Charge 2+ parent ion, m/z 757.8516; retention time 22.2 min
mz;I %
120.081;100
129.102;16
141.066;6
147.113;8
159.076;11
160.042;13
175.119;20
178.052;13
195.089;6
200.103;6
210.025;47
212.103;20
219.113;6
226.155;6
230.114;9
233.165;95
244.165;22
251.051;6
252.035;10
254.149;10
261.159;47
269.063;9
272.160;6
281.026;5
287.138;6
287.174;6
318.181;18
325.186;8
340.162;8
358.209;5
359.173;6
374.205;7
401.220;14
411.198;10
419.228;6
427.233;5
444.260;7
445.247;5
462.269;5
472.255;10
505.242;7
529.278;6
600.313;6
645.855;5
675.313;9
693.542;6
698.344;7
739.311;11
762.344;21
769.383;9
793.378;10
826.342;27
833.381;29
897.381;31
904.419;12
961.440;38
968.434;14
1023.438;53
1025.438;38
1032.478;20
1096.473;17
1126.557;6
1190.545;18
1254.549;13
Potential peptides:
#1 FLGTAGAASSM[Oxidation]M[Oxidation]NPK (0.99)
Mods: oxidation on M11 and oxidation on M12 | Formula: C63H103N17O22S2 | Calculated mass: 1513.6905 Da | Matched intensity: 69% | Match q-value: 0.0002 | Measured neutral mass: 1513.689 Da
What each peak is: [(120.081, "F immonium"), (233.165, "a2"), (261.159, "b2"), (961.440, "y10-CH4SO"), (1025.438, "y10"), (897.381, "y8"), (833.381, "y8-CH4SO"), (826.342, "y7"), (244.165, "y2"), (762.344, "y7-CH4SO"), (212.103, "int(NP)"), (1032.478, "y11-CH4SO"), (1190.545, "y13-CH4SO"), (318.181, "b3"), (1096.473, "y11"), (129.102, "y1-H2O"), (401.220, "b4-H2O"), (1254.549, "y13"), (904.419, "y9-CH4SO"), (159.076, "int(GT)"), (739.311, "y6"), (254.149, "int(LGT-H2O)"), (472.255, "b5-H2O"), (230.114, "int(GTA)"), (675.313, "y14-H2O++"), (147.113, "y1"), (505.242, "y4"), (200.103, "int(AGA)"), (141.066, "int(GT-H2O)"), (600.313, "b7-H2O"), (272.160, "int(LGT)"), (529.278, "b6-H2O"), (419.228, "b4"), (226.155, "y2-H2O"), (358.209, "y3")]

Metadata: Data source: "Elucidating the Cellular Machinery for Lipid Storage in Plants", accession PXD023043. Organism of origin: Nicotiana benthamiana. Sample conditions: material: leaf GFP affinity capture eluate; extract: GFP-Trap pull-down, in-gel trypsin digest. Protease: trypsin. The instrument used was Q Exactive.